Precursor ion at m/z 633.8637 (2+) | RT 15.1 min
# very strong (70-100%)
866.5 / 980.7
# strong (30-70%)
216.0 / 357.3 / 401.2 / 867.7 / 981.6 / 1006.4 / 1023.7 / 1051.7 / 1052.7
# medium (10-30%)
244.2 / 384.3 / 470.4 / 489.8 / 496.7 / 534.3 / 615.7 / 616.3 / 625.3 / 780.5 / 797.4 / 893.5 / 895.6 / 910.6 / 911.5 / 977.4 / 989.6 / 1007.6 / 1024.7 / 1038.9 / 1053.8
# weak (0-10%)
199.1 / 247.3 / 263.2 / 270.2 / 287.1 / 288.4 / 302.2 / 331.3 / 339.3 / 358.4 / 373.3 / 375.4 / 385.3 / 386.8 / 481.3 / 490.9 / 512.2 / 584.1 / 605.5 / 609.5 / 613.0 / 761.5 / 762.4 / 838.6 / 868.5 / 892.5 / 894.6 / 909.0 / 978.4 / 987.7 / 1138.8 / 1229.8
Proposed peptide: NTANPWLIIPK
Estimated confidence: 99%
Mass error: -0.3 ppm; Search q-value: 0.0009; Neutral mass: 1265.713 Da; Residues whose order the peaks leave open: N1-T2, P5-L7, P10-K11
Annotated peaks: 199.1: b2-NH3 | 216.0: b2 | 244.2: y2 | 270.2: b3-NH3 | 287.1: b3 | 339.3: y3-H2O | 357.3: y3 | 358.4: y3 iso1 | 373.3: a4 | 384.3: b4-NH3 | 401.2: b4 | 470.4: y4 | 481.3: b5-NH3 | 780.5: b7-NH3 | 797.4: b7 | 866.5: y7 | 892.5: b8-H2O | 893.5: b8-NH3 | 894.6: b8-NH3 iso1 | 910.6: b8 | 980.7: y8 | 981.6: y8 iso1 | 1023.7: b9 | 1024.7: b9 iso1 | 1051.7: y9

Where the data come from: Proteins were proteolysed with trypsin. These spectra were measured on LTQ Orbitrap Elite. Fragment m/z values are accurate only to about 0.5.